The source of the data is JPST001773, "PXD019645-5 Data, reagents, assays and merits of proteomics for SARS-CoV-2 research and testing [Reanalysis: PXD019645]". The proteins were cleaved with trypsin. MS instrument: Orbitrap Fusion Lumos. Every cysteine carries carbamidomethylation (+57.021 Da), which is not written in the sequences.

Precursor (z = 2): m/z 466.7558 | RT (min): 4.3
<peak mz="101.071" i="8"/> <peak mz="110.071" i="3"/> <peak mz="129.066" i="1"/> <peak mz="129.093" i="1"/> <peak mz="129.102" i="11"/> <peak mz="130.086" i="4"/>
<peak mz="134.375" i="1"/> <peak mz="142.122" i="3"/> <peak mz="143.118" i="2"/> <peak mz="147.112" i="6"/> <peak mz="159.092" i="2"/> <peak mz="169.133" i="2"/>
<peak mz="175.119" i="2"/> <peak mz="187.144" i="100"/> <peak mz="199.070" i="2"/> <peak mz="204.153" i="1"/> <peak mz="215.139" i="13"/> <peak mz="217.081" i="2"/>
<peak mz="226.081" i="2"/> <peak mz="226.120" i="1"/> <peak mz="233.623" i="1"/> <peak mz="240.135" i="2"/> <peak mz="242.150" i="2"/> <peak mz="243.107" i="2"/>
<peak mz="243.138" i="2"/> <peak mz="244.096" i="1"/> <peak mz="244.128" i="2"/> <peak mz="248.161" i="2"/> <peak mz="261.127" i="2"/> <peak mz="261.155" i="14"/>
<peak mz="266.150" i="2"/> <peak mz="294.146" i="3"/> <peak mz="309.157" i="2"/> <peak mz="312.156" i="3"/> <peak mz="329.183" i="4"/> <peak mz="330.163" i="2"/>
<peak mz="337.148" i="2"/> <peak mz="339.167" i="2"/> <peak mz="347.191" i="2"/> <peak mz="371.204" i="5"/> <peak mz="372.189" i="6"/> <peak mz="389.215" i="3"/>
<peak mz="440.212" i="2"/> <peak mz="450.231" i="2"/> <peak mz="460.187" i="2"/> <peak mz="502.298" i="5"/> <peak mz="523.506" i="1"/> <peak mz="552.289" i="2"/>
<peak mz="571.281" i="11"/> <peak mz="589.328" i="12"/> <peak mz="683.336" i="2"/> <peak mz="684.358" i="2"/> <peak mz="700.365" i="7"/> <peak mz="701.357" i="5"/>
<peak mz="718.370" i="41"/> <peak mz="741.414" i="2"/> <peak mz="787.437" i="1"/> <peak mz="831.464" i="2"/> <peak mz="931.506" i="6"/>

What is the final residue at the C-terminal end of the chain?
K, that is, lysine.

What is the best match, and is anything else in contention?
TIESLQNK
Confidence in the match: very high, 99%

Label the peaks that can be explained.
- y1+, 147.112
- y2+, 261.155
- y3+, 389.215
- y4+, 502.298
- y5+, 589.328
- y6+, 718.370
- y7+, 831.464
- b2+, 215.139
- y1-H2O+, 129.102
- y1-NH3+, 130.086
- y2-NH3+, 244.128
- y3-H2O+, 371.204
- y3-NH3+, 372.189
- y4-NH3++, 243.138
- y6-H2O+, 700.365
- a2+, 187.144
- int. ES-H2O, 199.070
- int. ES, 217.081
- int. LQ, 242.150
- int. QN, 243.107
- int. IES-H2O, 312.156
- int. SLQ, 329.183
- int. IES, 330.163
- Q immonium, 101.071